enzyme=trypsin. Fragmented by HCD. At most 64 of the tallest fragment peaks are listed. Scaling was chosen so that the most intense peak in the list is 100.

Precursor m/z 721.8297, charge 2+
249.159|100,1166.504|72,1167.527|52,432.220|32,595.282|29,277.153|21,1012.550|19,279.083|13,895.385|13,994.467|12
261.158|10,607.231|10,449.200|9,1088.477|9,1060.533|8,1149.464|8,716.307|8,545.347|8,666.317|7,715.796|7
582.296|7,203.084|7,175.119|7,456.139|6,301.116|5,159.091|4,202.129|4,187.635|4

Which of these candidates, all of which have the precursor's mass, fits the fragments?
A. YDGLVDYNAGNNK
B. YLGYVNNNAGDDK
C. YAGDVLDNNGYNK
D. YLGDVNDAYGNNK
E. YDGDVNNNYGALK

YLGDVNDAYGNNK, candidate D. Per candidate, the matched b and y ions number 5 for A, 2 for B, 2 for C, 9 for D and 0 for E.

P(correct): 99%
Marked peaks: y2 (261.158); y4 (432.220); y5 (595.282); y6 (666.317); y8 (895.385); y9 (994.467); y11 (1166.504); b2 (277.153); b4 (449.200); y11-17 (1149.464); a2 (249.159)